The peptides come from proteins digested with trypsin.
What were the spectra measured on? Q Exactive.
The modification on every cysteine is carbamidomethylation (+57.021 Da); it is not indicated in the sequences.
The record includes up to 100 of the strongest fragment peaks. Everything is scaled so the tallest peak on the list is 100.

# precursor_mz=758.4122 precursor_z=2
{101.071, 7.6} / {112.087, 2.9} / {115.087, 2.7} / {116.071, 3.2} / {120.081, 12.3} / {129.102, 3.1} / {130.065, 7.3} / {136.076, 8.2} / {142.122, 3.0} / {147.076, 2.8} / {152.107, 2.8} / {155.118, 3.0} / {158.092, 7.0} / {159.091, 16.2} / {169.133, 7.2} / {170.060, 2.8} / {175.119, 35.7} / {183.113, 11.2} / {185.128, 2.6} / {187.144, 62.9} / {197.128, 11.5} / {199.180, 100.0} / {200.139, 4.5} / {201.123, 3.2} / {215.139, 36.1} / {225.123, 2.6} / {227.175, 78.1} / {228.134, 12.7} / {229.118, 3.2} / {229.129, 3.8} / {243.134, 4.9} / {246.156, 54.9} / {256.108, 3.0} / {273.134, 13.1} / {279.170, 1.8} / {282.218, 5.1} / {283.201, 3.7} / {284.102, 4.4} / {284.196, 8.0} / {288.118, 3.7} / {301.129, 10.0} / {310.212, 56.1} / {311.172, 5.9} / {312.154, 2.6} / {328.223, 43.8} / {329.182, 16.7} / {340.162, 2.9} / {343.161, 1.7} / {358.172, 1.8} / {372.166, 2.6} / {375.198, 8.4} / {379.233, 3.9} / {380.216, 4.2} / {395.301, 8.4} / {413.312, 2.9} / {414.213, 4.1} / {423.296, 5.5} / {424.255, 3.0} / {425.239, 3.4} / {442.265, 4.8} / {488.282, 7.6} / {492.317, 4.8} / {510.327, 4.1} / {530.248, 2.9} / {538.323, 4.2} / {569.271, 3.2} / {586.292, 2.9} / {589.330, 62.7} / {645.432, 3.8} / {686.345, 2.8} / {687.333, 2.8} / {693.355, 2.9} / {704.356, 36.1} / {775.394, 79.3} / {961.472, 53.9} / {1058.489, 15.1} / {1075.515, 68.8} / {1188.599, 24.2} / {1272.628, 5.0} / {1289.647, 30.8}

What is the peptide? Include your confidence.
LLTLNWADTLEAR (99%)

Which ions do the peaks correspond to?
- 175.119: y1
- 246.156: y2
- 375.198: y3
- 488.282: y4
- 589.330: y5
- 704.356: y6
- 775.394: y7
- 961.472: y8
- 1075.515: y9
- 1188.599: y10
- 1289.647: y11
- 227.175: b2
- 328.223: b3
- 158.092: y1-17
- 229.129: y2-17
- 358.172: y3-17
- 686.345: y6-18
- 687.333: y6-17
- 1058.489: y9-17
- 586.292: y10-17^2
- 1272.628: y11-17
- 693.355: y12-17^2
- 310.212: b3-18
- 423.296: b4-18
- 538.323: b5-17
- 199.180: a2
- 187.144: internal LT-28
- 197.128: internal LT-18
- 200.139: internal LN-28
- 215.139: internal LT
- 225.123: internal LE-18
- 228.134: internal LN
- 243.134: internal LE
- 273.134: internal NW-28
- 288.118: internal ADT
- 301.129: internal NW
- 311.172: internal TLN-18
- 329.182: internal TLN
- 372.166: internal NWA
- 414.213: internal LNW
- 442.265: internal LTLN
- 112.087: immonium R-17
- 159.091: immonium W

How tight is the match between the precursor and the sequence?
The mass error is +0.4 ppm, as the calculated m/z is 758.4119.

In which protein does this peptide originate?
YbjN domain-containing protein (Synpcc7942_1412, Q31NC7), residues 93 to 105.

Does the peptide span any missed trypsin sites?
Zero.